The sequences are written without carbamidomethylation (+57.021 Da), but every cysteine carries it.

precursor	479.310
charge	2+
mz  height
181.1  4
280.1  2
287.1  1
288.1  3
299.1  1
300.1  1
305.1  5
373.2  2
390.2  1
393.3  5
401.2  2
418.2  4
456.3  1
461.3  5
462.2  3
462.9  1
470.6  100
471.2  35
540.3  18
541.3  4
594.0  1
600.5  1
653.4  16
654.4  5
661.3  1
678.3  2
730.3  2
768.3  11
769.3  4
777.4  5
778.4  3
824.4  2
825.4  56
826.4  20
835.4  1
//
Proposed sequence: K(+4)GDIFLVR(+6) 0.99
Share of listed intensity explained: 93%; Taxon: Homo sapiens; Precursor neutral mass: 956.605 Da; Residues whose order the peaks leave open: none
Fragment ions: 181.1 [y1], 280.1 [y2], 287.1 [b3-H2O], 288.1 [b3-NH3], 305.1 [b3], 393.3 [y3], 401.2 [b4-NH3], 418.2 [b4], 470.6 [precursor-H2O^2], 471.2 [precursor-NH3^2], 540.3 [y4], 541.3 [y4 13C], 653.4 [y5], 654.4 [y5 13C], 661.3 [b6-NH3], 678.3 [b6], 768.3 [y6], 769.3 [y6 13C], 777.4 [b7], 778.4 [b7 13C], 825.4 [y7], 826.4 [y7 13C]

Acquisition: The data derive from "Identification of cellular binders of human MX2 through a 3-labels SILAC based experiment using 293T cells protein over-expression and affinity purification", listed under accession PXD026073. The sample was taken from Homo sapiens. Recorded for this sample: strain: 293T; material: cell lysate; extract: streptavidin affinity purification. Enzyme used for proteolysis: trypsin. Data acquired on LTQ Orbitrap Velos. Low-resolution MS/MS; allow 0.5 m/z on fragment masses.